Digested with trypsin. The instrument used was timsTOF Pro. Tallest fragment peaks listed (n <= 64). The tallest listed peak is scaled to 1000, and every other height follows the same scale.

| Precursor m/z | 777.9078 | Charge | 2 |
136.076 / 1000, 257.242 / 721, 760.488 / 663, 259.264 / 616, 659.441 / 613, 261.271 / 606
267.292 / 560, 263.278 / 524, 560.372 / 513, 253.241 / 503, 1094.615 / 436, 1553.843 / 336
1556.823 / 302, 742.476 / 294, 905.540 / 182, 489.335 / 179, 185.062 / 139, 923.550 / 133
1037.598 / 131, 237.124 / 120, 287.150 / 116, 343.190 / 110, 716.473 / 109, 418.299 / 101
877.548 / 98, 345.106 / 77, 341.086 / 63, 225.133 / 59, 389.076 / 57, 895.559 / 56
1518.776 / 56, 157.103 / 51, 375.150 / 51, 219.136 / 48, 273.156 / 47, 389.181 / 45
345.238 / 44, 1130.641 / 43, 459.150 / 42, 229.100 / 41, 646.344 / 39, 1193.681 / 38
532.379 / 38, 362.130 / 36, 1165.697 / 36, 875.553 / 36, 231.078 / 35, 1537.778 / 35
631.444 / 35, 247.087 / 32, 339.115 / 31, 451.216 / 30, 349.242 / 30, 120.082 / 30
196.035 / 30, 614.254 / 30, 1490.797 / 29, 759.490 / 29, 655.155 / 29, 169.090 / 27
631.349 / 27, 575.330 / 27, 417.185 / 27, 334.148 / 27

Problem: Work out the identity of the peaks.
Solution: y3 (362.130), b1 (418.299), b2 (489.335), b3 (560.372), b4 (659.441), b5 (760.488), b6 (923.550), b7 (1037.598), b8 (1094.615), b9 (1193.681), y3-NH3 (345.106), y6-H2O (614.254), b5-H2O (742.476), b6-H2O (905.540), a3 (532.379), a4 (631.444), a6 (895.559), Y immonium (136.076)

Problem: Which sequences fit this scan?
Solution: (tmtpro)-LAAVTYNGVDNN
Probability: 99%

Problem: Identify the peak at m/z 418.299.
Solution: Peak at m/z 418.299, assigned b1: the first residue (L), charge 1+.

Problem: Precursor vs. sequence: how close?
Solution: Theory gives m/z 777.9078; the error is then 0.0 ppm.

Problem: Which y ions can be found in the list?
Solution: y3.